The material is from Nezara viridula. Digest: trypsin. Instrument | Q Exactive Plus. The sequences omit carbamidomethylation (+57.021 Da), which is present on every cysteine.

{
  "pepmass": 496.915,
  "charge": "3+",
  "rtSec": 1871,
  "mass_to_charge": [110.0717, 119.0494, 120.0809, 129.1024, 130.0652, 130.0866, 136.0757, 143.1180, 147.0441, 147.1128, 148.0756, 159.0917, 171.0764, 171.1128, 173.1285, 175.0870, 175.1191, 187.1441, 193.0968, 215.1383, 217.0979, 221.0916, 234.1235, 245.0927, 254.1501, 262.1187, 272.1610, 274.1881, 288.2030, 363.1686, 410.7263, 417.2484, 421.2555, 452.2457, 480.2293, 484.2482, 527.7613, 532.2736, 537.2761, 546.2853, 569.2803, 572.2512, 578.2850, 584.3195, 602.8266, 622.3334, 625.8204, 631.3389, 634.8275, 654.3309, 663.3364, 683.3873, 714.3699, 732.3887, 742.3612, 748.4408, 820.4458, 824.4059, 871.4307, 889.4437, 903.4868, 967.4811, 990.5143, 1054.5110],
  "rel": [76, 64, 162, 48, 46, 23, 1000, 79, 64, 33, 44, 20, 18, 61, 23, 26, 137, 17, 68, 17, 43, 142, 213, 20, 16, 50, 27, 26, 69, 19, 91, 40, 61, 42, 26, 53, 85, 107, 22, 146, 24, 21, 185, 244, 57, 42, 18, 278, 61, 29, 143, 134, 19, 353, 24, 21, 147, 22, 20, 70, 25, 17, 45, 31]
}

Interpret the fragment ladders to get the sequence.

The uncharged mass of the precursor at m/z 496.915 (3+) is 1487.723 Da.

From the C-terminus, the y series, with water plus one proton (19.018) as its origin:
y1 175.1191: +156.1013 = R
y2 274.1881: +99.0690 = V
y3 421.2555: +147.0674 = F
y4 584.3195: +163.0640 = Y
y5 683.3873: +99.0678 = V
y6 820.4458: +137.0585 = H
y7 967.4811: +147.0353 = M(+15.99)
y8 1054.5110: +87.0299 = S
MH+ - last y ion: 434.22 = a gap of unknown composition

From these steps alone: {434.22}SM[Oxidation]HVYFVR.

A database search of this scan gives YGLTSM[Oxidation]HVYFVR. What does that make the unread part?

The gap of 434.22 is YGLT, calculated 434.217.
Calculated mass 1487.723 Da; observed 1487.723 Da.

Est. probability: 99%
Peak identities: imm. H at 110.07, imm. F at 120.08, imm. Y at 136.08, internal-GL-CO at 143.12, internal-GL at 171.11, y1 at 175.12, internal-LT-CO at 187.14, a2 at 193.10, internal-LT at 215.14, b2 at 221.09, internal-GLT-H2O at 254.15, internal-GLT at 272.16, y2 at 274.19, y6²⁺ at 410.73, y3 at 421.26, y7-CH4SO²⁺ at 452.25, y7²⁺ at 484.25, y8²⁺ at 527.76, y9-CH4SO²⁺ at 546.29, y9-H2O²⁺ at 569.28, y9²⁺ at 578.29, y4 at 584.32, y10-CH4SO²⁺ at 602.83, y10-H2O²⁺ at 625.82, y11-CH4SO²⁺ at 631.34, y10²⁺ at 634.83, y11-H2O²⁺ at 654.33, y11²⁺ at 663.34, y5 at 683.39, y6 at 820.45, y7-CH4SO at 903.49, y7 at 967.48, y8-CH4SO at 990.51, y8 at 1054.51